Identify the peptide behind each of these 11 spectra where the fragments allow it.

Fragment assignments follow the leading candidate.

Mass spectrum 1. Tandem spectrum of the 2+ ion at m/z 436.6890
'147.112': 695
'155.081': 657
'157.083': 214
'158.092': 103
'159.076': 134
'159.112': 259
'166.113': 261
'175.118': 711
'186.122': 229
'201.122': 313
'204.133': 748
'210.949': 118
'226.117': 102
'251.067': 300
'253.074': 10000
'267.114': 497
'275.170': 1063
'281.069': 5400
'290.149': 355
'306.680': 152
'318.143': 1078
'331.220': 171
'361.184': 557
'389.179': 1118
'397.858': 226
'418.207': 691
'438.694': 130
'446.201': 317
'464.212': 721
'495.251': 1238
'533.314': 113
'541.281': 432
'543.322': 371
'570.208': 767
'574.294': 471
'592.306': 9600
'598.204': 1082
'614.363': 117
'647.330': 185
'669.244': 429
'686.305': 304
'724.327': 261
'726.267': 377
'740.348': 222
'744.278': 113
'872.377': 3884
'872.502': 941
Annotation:
| m/z | ion |
|---|---|
| 253.074 | a2 |
| 592.306 | y6 |
| 281.069 | b2 |
| 495.251 | y5 |
| 389.179 | int. PGYA |
| 598.204 | b5 |
| 318.143 | int. PGY |
| 275.170 | y3 |
| 570.208 | a5 |
| 204.133 | y2 |
| 147.112 | y1 |
| 155.081 | int. PG |
| 669.244 | b6 |
| 726.267 | b7 |
| 446.201 | int. PGYAG |
| 186.122 | y2-H2O |
Best candidate: C[+39.9949]HPGYAGK (moderate)

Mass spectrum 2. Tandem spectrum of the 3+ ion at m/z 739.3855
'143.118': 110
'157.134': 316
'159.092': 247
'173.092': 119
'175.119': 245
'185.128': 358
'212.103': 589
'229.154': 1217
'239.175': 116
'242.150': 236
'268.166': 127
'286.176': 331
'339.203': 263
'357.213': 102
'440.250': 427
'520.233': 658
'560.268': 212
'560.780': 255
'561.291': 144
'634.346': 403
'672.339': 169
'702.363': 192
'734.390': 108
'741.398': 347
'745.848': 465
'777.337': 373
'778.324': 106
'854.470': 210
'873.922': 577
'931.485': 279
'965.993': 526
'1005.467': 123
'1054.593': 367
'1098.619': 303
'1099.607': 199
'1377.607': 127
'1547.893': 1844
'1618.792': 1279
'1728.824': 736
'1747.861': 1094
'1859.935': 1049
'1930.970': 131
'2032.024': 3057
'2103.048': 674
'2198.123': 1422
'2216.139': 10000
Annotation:
| m/z | ion |
|---|---|
| 2216.139 | parent |
| 2032.024 | y18 |
| 1618.792 | y14 |
| 1859.935 | y16 |
| 1728.824 | y15-H2O |
| 2103.048 | y19 |
| 520.233 | y4 |
| 873.922 | y15++ |
| 965.993 | y17++ |
| 745.848 | y13++ |
| 777.337 | y7 |
| 185.128 | b2 |
| 286.176 | b3 |
| 157.134 | a2 |
| 339.203 | b4-H2O |
| 175.119 | y1 |
| 560.268 | y10++ |
| 1930.970 | y17 |
| 1377.607 | y12 |
| 268.166 | b3-H2O |
| 357.213 | b4 |
Best candidate: LATALQKLEEAEK[+14.0157]AADESER (moderate); or LATALQKLEEAE[+14.0157]KAADESER (very weak)
Same sequence; the site is what is uncertain.

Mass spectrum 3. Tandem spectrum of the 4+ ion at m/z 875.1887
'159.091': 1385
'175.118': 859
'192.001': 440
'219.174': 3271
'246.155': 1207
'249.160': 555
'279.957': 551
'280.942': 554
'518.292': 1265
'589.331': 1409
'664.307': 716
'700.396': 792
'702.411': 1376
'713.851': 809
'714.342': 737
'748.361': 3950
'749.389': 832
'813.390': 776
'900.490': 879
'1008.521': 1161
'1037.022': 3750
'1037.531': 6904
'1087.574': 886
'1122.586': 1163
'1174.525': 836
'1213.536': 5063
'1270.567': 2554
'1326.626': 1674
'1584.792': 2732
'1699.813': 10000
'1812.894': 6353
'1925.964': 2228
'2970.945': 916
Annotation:
| m/z | ion |
|---|---|
| 1699.813 | y15 |
| 1037.531 | y18++ iso1 |
| 1812.894 | y16 |
| 1213.536 | b12 |
| 1037.022 | y18++ |
| 1584.792 | y14 |
| 1925.964 | y17 |
| 1326.626 | b13 |
| 175.118 | y1 |
| 749.389 | y13++ |
| 700.396 | y5 |
Best candidate: YPPPAVESDAADIVFLIDSSEGVRPDGFAH[+57.0215]IR (very weak); or YPPPAVESDAADIVFLIDSSE[+57.0215]GVRPDGFAHIR (very weak)
Same sequence; the site is what is uncertain.

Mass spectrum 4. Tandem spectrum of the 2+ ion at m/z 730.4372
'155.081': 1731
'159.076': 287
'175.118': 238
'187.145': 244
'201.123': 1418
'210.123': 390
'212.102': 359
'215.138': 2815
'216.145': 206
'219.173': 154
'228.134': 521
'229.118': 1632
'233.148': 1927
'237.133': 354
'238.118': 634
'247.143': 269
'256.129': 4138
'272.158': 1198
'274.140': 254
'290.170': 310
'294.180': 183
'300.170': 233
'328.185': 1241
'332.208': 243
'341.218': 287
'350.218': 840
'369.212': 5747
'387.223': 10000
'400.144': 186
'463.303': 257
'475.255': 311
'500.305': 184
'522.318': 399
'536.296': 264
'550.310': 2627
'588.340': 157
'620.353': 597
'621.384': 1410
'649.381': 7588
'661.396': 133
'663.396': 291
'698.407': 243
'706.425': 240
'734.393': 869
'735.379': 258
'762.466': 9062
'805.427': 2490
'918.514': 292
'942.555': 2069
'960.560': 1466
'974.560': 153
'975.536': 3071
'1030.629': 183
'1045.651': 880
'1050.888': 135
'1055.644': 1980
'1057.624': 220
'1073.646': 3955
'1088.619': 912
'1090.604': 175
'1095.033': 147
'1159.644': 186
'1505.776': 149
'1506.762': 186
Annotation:
| m/z | ion |
|---|---|
| 387.223 | y4 |
| 762.466 | b6 |
| 649.381 | b5 |
| 369.212 | y4-H2O |
| 256.129 | int. PGT |
| 1073.646 | b9 |
| 215.138 | y2-H2O |
| 550.310 | b4 |
| 942.555 | b8-H2O |
| 1055.644 | b9-H2O |
| 233.148 | y2 |
| 155.081 | int. PG |
| 960.560 | b8 |
| 621.384 | a5 |
| 272.158 | y3-H2O |
| 1045.651 | a9 |
| 350.218 | int. LHV |
| 238.118 | int. PGT-H2O |
| 522.318 | a4 |
| 237.133 | int. HV |
| 290.170 | y3 |
| 159.076 | int. GT |
| 536.296 | int. WLHV |
| 463.303 | int. LHVL |
| 698.407 | y7 |
| 300.170 | b2 |
| 500.305 | y5 |
Best candidate: LWLHVLPTLPGTL (very strong)

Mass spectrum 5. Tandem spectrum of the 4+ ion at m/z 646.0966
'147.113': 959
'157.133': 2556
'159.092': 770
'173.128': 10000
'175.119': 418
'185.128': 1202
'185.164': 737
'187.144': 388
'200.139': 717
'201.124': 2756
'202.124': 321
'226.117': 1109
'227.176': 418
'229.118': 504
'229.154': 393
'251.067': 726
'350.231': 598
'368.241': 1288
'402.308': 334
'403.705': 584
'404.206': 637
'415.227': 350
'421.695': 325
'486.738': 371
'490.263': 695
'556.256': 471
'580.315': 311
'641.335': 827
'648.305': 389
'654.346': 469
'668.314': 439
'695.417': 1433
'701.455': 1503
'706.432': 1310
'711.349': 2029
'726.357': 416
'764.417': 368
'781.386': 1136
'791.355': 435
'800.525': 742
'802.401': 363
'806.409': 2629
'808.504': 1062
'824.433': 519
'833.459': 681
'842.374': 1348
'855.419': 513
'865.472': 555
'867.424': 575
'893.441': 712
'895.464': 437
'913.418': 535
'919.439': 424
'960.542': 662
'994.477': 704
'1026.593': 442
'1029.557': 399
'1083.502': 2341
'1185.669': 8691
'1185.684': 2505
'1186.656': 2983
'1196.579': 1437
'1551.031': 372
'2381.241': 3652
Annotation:
| m/z | ion |
|---|---|
| 173.128 | a2 |
| 1185.669 | y10 |
| 2381.241 | y20 |
| 201.124 | b2 |
| 157.133 | int. AI-CO |
| 701.455 | y6 |
| 185.128 | int. AI |
| 226.117 | int. PQ |
| 147.113 | y1 |
| 159.092 | imm W |
| 800.525 | y7 |
| 960.542 | y8 |
| 229.118 | int. ID |
| 556.256 | int. PQC[+57.0215]VA |
| 802.401 | b14-H2O++ |
| 402.308 | y3 |
Best candidate: SITC[+57.0215]IHGVWTQLPQC[+57.0215]VAIDK[+14.0157]LK (weak)

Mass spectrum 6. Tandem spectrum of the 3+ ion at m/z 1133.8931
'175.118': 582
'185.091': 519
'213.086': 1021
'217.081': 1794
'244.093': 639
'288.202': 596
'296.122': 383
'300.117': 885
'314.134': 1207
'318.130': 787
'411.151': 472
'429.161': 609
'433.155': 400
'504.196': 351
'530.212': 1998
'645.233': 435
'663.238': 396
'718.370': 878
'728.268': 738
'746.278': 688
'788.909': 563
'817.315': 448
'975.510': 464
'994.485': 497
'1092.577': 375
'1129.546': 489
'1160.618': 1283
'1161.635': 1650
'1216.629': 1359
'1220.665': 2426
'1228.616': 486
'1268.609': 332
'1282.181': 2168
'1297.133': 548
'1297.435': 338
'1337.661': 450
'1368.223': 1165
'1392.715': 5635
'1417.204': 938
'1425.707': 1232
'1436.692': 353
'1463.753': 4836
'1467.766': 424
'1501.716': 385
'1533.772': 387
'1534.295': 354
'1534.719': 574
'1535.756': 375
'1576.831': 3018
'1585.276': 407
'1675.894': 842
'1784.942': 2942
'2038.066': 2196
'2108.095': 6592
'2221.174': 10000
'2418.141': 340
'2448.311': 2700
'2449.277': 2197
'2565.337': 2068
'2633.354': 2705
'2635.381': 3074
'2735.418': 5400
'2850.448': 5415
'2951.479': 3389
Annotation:
| m/z | ion |
|---|---|
| 1392.715 | y12 |
| 1463.753 | y13 |
| 1576.831 | y14 |
| 1220.665 | y10 |
| 2038.066 | y18 |
| 2565.337 | y23 |
| 530.212 | b5-H2O |
| 314.134 | b3-H2O |
| 213.086 | b2-H2O |
| 300.117 | int. TTD-H2O |
| 718.370 | y6 |
| 1675.894 | y15 |
| 318.130 | int. TTD |
| 746.278 | b7-H2O |
| 244.093 | int. AGD |
| 429.161 | b4-H2O |
| 288.202 | y2 |
| 175.118 | y1 |
| 788.909 | y14++ |
| 817.315 | b8-H2O |
| 645.233 | b6-H2O |
| 1585.276 | y29++ |
| 433.155 | int. TDTD |
| 663.238 | b6 |
| 1092.577 | y9 |
Best candidate: ETTDTDTADQ[+0.9840]VIASFKVLAGDKNFITAEELR (moderate); or ETTDTDTADQVIASFKVLAGDKNFITAEELR selected as M+1 (very weak)
The extra dalton could be deamidation or an isotope peak.

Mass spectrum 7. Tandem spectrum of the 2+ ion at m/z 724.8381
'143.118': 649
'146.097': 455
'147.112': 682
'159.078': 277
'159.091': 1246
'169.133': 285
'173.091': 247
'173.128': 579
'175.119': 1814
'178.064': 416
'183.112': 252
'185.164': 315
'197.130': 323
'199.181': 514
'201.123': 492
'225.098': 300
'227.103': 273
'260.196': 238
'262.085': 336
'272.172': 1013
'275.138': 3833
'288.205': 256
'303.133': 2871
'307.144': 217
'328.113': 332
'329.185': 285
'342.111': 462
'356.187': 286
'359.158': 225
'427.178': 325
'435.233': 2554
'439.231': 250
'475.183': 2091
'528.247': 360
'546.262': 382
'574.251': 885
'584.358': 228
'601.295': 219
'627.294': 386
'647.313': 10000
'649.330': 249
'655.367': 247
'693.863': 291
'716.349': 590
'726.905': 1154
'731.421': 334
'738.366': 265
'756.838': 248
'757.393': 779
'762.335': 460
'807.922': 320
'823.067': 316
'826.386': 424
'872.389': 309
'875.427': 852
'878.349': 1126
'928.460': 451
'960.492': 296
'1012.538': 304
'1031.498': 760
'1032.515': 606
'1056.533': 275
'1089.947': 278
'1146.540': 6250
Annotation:
| m/z | ion |
|---|---|
| 647.313 | y5 |
| 1146.540 | y10 |
| 275.138 | a2 |
| 303.133 | b2 |
| 435.233 | y3 |
| 475.183 | b4 |
| 175.119 | y1 |
| 272.172 | y2 |
| 574.251 | b5 |
| 875.427 | y7 |
| 762.335 | y6 |
| 146.097 | a1 |
| 328.113 | int. DPD |
Best candidate: [+26.0157]-FEDGVLDPDYPR (strong)

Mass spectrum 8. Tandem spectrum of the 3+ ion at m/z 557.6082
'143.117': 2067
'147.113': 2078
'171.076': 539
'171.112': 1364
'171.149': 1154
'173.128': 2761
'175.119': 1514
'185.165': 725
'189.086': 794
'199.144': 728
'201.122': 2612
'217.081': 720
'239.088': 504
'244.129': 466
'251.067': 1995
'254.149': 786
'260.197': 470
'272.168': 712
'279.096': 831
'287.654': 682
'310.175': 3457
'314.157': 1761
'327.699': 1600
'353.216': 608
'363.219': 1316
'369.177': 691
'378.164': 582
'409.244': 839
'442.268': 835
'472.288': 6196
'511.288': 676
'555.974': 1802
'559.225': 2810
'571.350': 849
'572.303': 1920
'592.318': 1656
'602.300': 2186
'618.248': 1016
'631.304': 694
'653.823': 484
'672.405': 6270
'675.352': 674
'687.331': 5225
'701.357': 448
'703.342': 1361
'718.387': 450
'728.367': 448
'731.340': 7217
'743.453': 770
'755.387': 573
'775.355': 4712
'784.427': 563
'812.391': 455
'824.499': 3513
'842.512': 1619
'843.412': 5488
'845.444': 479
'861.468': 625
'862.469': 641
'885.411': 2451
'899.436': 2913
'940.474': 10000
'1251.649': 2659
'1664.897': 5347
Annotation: no assignments
Best candidate: no reliable match

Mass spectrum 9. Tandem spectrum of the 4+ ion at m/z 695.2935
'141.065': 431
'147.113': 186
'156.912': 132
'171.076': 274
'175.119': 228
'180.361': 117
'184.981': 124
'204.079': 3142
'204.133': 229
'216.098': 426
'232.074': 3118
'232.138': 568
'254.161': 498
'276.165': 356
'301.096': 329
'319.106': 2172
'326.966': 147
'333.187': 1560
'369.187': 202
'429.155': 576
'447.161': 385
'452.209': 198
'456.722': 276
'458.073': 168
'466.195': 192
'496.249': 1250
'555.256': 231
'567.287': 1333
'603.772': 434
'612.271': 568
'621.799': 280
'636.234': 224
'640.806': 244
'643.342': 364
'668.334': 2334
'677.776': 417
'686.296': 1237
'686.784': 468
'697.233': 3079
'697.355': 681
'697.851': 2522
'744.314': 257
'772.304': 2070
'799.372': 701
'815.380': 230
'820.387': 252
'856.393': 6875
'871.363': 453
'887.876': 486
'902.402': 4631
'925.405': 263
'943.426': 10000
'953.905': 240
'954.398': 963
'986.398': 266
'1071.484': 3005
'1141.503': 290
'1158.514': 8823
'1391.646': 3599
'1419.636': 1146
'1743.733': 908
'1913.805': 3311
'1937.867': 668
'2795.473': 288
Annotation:
| m/z | ion |
|---|---|
| 902.402 | y8 |
| 772.304 | b7 |
| 1419.636 | y12 |
| 954.398 | y16++ |
| 232.138 | y2 |
| 612.271 | b6 |
| 254.161 | b2 |
| 887.876 | y15-H2O++ |
| 871.363 | b8 |
| 621.799 | y11-NH3++ |
| 986.398 | b9 |
| 555.256 | b5 |
| 175.119 | y1 |
| 369.187 | b3 |
Best candidate: RPDGEGC[+57.0215]VDEN[+0.9840]EC[+57.0215]QTKPGIC[+57.0215]ENGR (very weak); or RPDGEGC[+57.0215]VDENEC[+57.0215]QTKPGIC[+57.0215]EN[+0.9840]GR (very weak)
Same sequence; the site is what is uncertain.

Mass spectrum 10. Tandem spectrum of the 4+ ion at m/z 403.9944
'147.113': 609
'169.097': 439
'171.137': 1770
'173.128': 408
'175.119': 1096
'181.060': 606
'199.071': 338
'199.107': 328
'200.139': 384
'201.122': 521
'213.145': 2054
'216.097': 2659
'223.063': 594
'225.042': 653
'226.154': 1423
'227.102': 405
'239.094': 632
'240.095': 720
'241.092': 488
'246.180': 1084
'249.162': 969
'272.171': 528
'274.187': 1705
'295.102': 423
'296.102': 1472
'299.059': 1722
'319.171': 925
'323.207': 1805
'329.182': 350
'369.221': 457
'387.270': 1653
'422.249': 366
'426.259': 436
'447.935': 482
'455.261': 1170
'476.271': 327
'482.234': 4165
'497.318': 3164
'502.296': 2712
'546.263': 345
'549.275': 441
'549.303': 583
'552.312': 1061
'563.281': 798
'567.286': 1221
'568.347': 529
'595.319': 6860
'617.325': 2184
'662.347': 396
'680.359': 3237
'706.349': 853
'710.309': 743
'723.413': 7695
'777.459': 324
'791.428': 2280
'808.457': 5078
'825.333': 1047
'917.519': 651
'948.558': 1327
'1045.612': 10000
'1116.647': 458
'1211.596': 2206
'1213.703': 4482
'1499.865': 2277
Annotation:
| m/z | ion |
|---|---|
| 1045.612 | y9 |
| 723.413 | y6 |
| 1213.703 | b12 |
| 497.318 | b5 |
| 1499.865 | y14 |
| 323.207 | int. PPK |
| 948.558 | y8 |
| 175.119 | y1 |
| 249.162 | b5++ |
| 549.303 | int. PPKPE |
| 568.347 | b6 |
| 272.171 | y2 |
| 201.122 | b2 |
| 447.935 | b13+++ |
| 1116.647 | b11 |
| 426.259 | y7++ |
| 173.128 | a2 |
Best candidate: LSAKPAPPKPEPKPR (strong)

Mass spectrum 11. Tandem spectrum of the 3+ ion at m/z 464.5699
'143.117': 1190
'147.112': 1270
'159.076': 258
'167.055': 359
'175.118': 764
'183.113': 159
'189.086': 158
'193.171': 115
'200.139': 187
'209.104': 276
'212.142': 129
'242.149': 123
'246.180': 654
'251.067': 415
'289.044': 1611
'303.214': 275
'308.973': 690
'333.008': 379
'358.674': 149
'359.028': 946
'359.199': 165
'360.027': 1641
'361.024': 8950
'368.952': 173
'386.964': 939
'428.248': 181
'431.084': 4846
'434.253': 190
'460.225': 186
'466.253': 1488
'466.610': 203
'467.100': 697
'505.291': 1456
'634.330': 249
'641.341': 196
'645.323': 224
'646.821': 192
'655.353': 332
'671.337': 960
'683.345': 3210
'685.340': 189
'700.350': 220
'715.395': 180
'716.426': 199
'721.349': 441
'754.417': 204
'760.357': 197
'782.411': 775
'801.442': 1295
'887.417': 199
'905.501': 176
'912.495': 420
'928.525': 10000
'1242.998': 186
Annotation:
| m/z | ion |
|---|---|
| 505.291 | y4 |
| 671.337 | b6 |
| 175.118 | y1 |
| 303.214 | y2 |
| 634.330 | y5 |
| 887.417 | b8 |
| 646.821 | y11++ |
| 434.253 | y3 |
| 428.248 | b4 |
Best candidate: VK[+14.0157]ADQDSEAMKR (very weak); or VKAD[+14.0157]QDSEAMKR (very weak)
Same sequence; the site is what is uncertain.

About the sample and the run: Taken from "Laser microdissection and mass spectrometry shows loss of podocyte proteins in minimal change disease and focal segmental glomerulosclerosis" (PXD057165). The sample originates from Homo sapiens. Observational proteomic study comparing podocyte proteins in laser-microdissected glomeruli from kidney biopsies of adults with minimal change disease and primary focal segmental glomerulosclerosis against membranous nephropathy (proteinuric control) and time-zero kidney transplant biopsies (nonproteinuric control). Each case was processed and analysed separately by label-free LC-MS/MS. The proteins had been digested by trypsin. MS/MS acquired on Q Exactive.